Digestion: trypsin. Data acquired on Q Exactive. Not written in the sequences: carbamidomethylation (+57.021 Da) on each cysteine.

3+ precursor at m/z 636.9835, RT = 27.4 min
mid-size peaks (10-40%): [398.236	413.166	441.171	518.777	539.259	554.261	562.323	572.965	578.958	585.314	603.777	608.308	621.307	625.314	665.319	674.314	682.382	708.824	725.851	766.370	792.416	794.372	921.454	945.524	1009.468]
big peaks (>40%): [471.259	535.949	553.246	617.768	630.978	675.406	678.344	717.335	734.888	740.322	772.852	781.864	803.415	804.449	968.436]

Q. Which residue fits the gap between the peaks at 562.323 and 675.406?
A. The observed gap, 113.083, agrees with the residue mass of leucine or isoleucine (L/I), 113.084.

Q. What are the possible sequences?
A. SSEHLADLDHEISQVTK (prob. 99%)

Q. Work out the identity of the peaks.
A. 562.323 is y5, 675.406 is y6, 804.449 is y7, 471.259 is y8 2+, 585.314 is y10 2+, 678.344 is y12 2+, 734.888 is y13 2+, 803.415 is y14 2+, 535.949 is y14 3+, 578.958 is y15 3+, 441.171 is b4, 554.261 is b5, 740.322 is b7, 968.436 is b9, 553.246 is b10 2+, 617.768 is b11 2+, 674.314 is b12 2+, 781.864 is b14 2+, 665.319 is b12-H2O 2+, 708.824 is b13-H2O 2+, 772.852 is b14-H2O 2+, 630.978 is precursor-H2O 3+